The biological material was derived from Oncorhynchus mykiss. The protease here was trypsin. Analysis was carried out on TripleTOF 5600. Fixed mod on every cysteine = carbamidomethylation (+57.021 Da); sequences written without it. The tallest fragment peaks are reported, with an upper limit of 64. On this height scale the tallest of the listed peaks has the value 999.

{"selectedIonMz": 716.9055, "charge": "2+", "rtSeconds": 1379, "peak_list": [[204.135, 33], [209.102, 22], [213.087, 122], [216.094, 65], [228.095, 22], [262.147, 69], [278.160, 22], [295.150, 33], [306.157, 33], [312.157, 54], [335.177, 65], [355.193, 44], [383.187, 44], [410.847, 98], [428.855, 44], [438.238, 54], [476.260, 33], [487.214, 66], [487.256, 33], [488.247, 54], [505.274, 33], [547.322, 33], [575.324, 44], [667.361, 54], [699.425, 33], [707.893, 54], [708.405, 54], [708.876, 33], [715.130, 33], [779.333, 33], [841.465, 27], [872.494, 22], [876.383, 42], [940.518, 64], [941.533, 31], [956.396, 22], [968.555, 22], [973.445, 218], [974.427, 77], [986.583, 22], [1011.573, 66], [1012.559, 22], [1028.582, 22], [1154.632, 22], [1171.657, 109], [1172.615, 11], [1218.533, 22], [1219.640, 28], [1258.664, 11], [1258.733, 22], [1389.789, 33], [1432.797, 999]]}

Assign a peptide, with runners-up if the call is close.
VPAHAVITRPESR
How sure: 0.99
Next best: none

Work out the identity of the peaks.
262.147: y2
306.157: PAH internal
476.260: b5
488.247: y4
575.324: b6
667.361: y12^2
707.893: precursor-H2O^2
708.405: precursor-NH3^2
841.465: y7-NH3
940.518: y8-NH3
1011.573: y9-NH3
1028.582: y9
1154.632: b11-NH3
1171.657: b11
1219.640: y11-NH3
1432.797: precursor

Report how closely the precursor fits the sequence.
The error is +1.3 ppm relative to the theoretical m/z of 716.9046.